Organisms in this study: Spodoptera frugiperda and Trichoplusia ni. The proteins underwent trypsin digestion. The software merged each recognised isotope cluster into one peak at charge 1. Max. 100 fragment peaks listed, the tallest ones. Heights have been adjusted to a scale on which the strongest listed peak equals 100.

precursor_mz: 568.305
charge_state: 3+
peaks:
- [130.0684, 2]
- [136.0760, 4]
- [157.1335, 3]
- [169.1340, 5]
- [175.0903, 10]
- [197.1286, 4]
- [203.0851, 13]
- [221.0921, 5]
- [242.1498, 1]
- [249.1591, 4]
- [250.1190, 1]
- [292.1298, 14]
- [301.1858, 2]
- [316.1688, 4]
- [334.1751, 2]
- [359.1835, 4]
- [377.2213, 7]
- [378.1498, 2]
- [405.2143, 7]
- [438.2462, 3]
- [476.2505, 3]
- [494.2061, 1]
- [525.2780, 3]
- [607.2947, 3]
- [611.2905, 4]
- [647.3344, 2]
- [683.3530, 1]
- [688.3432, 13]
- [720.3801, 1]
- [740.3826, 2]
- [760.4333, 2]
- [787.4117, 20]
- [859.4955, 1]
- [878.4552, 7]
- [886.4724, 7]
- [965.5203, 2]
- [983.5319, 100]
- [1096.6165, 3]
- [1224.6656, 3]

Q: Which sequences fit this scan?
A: MAIYGAIPVVYSHGPK
Posterior probability: 0.99

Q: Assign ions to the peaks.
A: imm Y at 136.08, internal-PV-CO at 169.13, a2 at 175.09, internal-PV at 197.13, b2 at 203.09, internal-YG at 221.09, internal-GAI at 242.15, internal-YGA at 292.13, y3 at 301.19, b3 at 316.17, internal-IYG at 334.18, internal-AIYG at 405.21, y4 at 438.25, y5 at 525.28, b6 at 607.29, internal-PVVYSH at 683.35, y6 at 688.34, b7 at 720.38, y7 at 787.41, y8 at 886.47, y9-H2O at 965.52, y9 at 983.53, y10 at 1096.62, y12 at 1224.67

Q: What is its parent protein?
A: Glucosidase II subunit alpha (LOC113506768, A0A7E5WX35, Trichoplusia ni), residues 265 to 280 (not unique: other genes encoding it, 1).

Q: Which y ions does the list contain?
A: y3, y4, y5, y6, y7, y8, y9, y10 and y12.